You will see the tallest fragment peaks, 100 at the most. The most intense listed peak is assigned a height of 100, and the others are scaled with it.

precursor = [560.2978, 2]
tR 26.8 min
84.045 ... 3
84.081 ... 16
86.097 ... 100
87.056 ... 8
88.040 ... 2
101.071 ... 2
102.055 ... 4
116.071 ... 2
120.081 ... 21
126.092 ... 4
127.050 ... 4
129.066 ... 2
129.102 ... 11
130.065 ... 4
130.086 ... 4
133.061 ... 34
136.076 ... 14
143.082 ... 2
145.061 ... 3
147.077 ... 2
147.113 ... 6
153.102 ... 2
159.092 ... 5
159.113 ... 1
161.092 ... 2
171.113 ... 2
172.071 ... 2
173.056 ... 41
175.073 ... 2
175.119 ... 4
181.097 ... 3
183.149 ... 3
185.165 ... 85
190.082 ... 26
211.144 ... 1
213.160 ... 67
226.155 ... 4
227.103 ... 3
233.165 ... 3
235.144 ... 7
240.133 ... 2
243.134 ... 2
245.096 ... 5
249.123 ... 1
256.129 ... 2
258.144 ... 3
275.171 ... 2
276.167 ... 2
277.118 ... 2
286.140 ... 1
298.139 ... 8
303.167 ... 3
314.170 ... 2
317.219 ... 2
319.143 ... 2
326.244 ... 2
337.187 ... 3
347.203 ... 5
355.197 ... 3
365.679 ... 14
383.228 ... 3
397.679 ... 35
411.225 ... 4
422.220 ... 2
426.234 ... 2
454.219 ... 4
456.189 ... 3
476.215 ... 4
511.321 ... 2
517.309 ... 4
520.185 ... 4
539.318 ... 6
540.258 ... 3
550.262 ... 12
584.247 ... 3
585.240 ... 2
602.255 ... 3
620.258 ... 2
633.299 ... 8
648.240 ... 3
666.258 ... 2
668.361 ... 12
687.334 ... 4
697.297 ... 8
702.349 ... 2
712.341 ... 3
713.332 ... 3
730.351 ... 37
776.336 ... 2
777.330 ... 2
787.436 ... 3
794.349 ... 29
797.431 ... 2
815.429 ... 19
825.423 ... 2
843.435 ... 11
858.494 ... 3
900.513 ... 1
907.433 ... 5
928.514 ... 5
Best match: LVLPM[+15.9949]GW[+31.9898]QK
Estimated probability: 0.90
Modified residues: oxidation on M5 and dioxidation on W7
Explained intensity: 59%
Bonds covered: 6 of 8
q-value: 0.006
Measured neutral mass: 1118.581 Da
Order not shown by the fragments: L1-V2, G6-W7
Peak labels: 84.045 Imm-Q-NH3 | 84.081 Imm-K-NH3 | 86.097 Imm-L/I | 101.071 Imm-Q | 129.102 y1-H2O | 130.086 y1-NH3 | 147.113 y1 | 159.092 Imm-W | 183.149 LP-CO internal | 185.165 a2 | 211.144 LP internal | 213.160 b2 | 245.096 PM[+15.9949] internal | 258.144 y2-NH3 | 275.171 y2 | 326.244 b3 | 365.679 y6-CH4SO++ | 397.679 y6++ | 422.220 y7-CH4SO++ | 454.219 y7++ | 476.215 y3-NH3 | 520.185 PM[+15.9949]GW[+31.9898] internal | 550.262 y4 | 633.299 y5-CH4SO | 648.240 PM[+15.9949]GW[+31.9898]Q internal | 697.297 y5 | 730.351 y6-CH4SO | 777.330 y6-NH3 | 794.349 y6 | 843.435 y7-CH4SO | 907.433 y7

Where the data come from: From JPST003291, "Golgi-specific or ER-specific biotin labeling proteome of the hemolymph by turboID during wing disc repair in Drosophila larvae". The sample material stems from Drosophila melanogaster. Larval hemolymph was collected; biotinylated proteins were captured on NeutrAvidin beads, trypsin-digested and desalted on SDB tips. Peptides ran on EASY-nLC 1200 with a C18 nano column and Q Exactive in data-dependent mode, with label-free quantification. Sample conditions: material: larval hemolymph; genotype: fat body Mgat2-V5-TurboID (Golgi-targeted); treatment: wing disc ablation. Digestion enzyme: trypsin. Peptides were fragmented with HCD and the spectra were recorded on Q Exactive.